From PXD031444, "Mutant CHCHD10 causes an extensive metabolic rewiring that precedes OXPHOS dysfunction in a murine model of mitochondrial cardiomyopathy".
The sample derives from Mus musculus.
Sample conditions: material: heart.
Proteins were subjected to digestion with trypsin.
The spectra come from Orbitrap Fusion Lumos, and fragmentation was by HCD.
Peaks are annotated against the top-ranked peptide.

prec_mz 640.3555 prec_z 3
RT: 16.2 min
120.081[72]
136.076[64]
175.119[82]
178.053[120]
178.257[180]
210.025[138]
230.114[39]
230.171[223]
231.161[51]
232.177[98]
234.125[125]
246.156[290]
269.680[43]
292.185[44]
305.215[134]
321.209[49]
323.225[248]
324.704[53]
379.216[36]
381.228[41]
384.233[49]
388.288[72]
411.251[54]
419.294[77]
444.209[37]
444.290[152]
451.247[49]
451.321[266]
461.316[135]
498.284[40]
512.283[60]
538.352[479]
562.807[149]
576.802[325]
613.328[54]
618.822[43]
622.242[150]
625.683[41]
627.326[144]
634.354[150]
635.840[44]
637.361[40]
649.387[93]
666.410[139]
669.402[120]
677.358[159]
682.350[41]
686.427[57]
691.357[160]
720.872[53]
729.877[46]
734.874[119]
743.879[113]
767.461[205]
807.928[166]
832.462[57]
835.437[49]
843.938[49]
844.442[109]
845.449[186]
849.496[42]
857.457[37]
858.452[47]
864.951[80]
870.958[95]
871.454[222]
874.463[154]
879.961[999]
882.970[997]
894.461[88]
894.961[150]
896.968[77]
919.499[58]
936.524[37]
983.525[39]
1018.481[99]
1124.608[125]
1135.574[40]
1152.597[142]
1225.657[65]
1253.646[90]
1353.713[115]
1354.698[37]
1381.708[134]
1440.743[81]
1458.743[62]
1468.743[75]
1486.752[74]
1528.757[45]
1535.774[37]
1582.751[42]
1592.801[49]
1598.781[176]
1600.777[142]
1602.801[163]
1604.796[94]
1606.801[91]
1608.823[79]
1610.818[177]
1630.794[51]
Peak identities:
y_1 +K[TMTpro]	451.32
y_2 +S	538.35
y_2 2+	269.68
y_3 +Q	666.41
y_4 +T	767.46
y_4 2+	384.23
y_10	1458.74
y_10 2+	729.88
b_1 +[TMTpro]-R	461.32
b_1 2+	231.16
b_3 +PQ	686.43
b_4 +Y	849.50
b_5 +S	936.52
b_6 2+ +S	512.28
b_7 +E	1152.60
b_7 2+	576.80
b_8 +T	1253.65
b_8 2+	627.33
b_9 +Q	1381.71
b_9 2+	691.36
b_10 +S	1468.74
b_10 2+	734.87
y_3-NH3	649.39
y_3-H2O 2+	324.70
y_10-H2O	1440.74
y_10-H2O 2+	720.87
b_3-NH3	669.40
b_4-NH3	832.46
b_5-NH3	919.50
b_7-NH3	1135.57
b_9-H2O 2+	682.35
a_7	1124.61
a_8	1225.66
a_9	1353.71
parent-H2O 3+	634.35
imm Y	136.08
intact tag	305.22
Plausible peptides:
- [TMTpro]-RPQYSSETQSK[TMTpro] (prob. 0.99)
PTMs: a TMTpro tag on the N-terminus and a TMTpro tag on K11
Formula: C70[13C]14H137N19[15N]4O27
Calculated monoisotopic mass: 1918.0405 Da
Matched intensity: 34%
Backbone bonds with an ion: 9 of 10
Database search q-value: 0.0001
Source protein: Myopalladin (Mypn, Q5DTJ9)
Location: 135-145
Species: Mus musculus
Observed mass: 1918.045 Da
Order not fixed by the main ion series: P2-Q3